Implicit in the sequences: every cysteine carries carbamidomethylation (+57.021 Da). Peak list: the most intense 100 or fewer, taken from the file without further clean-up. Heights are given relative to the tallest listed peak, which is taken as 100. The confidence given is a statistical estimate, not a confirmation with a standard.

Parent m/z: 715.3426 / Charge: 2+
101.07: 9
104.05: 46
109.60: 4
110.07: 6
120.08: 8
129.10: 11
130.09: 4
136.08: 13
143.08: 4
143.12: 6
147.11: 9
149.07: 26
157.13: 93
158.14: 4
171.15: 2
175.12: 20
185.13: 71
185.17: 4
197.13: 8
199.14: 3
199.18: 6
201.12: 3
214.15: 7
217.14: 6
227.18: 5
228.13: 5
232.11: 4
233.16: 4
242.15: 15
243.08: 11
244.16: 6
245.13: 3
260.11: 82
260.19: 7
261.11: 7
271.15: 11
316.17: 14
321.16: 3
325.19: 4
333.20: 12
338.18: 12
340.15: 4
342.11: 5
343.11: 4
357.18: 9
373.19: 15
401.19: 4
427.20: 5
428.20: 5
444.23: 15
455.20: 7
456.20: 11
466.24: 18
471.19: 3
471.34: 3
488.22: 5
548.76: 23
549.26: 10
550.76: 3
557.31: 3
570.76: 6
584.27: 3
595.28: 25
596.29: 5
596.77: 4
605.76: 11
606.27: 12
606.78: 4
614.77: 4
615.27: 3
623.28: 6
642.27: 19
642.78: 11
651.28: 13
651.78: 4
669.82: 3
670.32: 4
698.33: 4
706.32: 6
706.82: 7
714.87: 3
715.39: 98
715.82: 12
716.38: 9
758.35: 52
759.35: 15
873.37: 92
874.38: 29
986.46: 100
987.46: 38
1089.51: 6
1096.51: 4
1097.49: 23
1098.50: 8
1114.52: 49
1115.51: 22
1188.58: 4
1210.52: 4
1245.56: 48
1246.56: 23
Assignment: AIMQLDYEQYR, 0.99
Modifications: none; Formula: C63H96N16O20S; Theoretical neutral mass: 1428.6708 Da; Intensity explained: 70%; Bond coverage: 9 of 10; Order not fixed by the main ion series: A1-I2
Interpreted peaks: 101.07 imm. Q, 104.05 imm. M, 136.08 imm. Y, 157.13 a2, 158.14 a2 isotope, 175.12 y1, 185.13 b2, 214.15 internal QL-CO, 217.14 internal IM-CO, 232.11 internal MQ-CO, 242.15 internal QL, 245.13 internal IM, 260.11 internal MQ, 261.11 internal MQ isotope, 316.17 b3, 321.16 y2-NH3, 338.18 y2, 357.18 internal QLD, 373.19 internal IMQ, 427.20 b4-NH3, 444.23 b4, 466.24 y3, 488.22 internal MQLD, 548.76 y8-H2O^2+, 549.26 y8-H2O^2+ isotope, 557.31 b5, 595.28 y4, 596.29 y4 isotope, 614.77 y9-NH3^2+, 615.27 y9-NH3^2+ isotope, 623.28 y9^2+, 706.82 precursor-NH3^2+, 758.35 y5, 759.35 y5 isotope, 873.37 y6, 874.38 y6 isotope, 986.46 y7, 987.46 y7 isotope, 1096.51 y8-H2O, 1097.49 y8-NH3, 1098.50 y8-NH3 isotope, 1114.52 y8, 1115.51 y8 isotope, 1245.56 y9, 1246.56 y9 isotope

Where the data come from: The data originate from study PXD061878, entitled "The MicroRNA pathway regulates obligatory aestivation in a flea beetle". Sample source (organism): Psylliodes chrysocephalus. The proteins were cleaved with trypsin. Setup: Q Exactive, HCD.